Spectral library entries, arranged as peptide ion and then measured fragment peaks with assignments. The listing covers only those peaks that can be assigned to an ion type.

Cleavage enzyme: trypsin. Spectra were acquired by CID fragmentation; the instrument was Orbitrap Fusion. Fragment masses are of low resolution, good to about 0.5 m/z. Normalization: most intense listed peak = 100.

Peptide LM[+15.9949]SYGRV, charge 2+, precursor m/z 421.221
244.1 9 b2-NH3
261.1 17 b2
331.3 6 y3
348.3 5 b3
362.8 9 b6++
364.7 10 y6++
412.3 41 precursor-H2O++
493.3 3 b4-H2O
494.3 11 y4
511.3 3 b4
563.3 3 y5-H2O
581.4 100 y5
582.4 27 y5 M+1
728.4 5 y6
Estimated confidence: near certain, 99%

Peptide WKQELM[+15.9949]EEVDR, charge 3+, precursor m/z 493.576
389.3 38 y3
397.9 47 y6++
416.9 32 b6++
481.7 100 b7++
518.3 42 y4
546.2 38 b8++
647.3 97 y5
648.3 33 y5 M+1
Estimated confidence: very likely, 95%

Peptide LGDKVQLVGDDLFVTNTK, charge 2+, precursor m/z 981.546
414.2 12 b4
463.3 23 y4
495.4 20 b5-H2O
513.3 32 b5
641.4 24 b6
754.5 37 b7
755.4 22 b7 M+1
822.6 22 y7
853.5 49 b8
910.5 15 b9
937.5 17 y8
1091.6 11 y10-H2O
1092.5 19 y10-NH3
1109.6 100 y10
1191.6 11 y11-NH3
1208.7 41 y11
1209.6 31 y11 M+1
1253.6 12 b12
1321.7 21 y12
1322.7 16 y12 M+1
1449.8 12 y13
1499.9 16 b14
1500.8 18 b14 M+1
1548.9 16 y14
1549.8 11 y14 M+1
Estimated confidence: near certain, 99%

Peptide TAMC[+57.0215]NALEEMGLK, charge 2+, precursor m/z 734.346
304.2 7 b3
317.2 8 y3
448.3 14 y4
577.4 24 y5
582.8 13 y10++
631.2 11 b6-H2O
632.2 20 b6-NH3
648.5 100 y11++
649.3 11 b6
706.4 31 y6
707.5 16 y6 M+1
725.3 11 precursor-H2O++
745.3 7 b7-NH3
819.5 37 y7
820.4 17 y7 M+1
890.5 23 y8
891.6 10 y8 M+1
1004.5 32 y9
1005.5 14 y9 M+1
1020.3 6 b9
1164.6 28 y10
1165.6 15 y10 M+1
1295.6 11 y11
1321.6 6 b12
Estimated confidence: near certain, 99%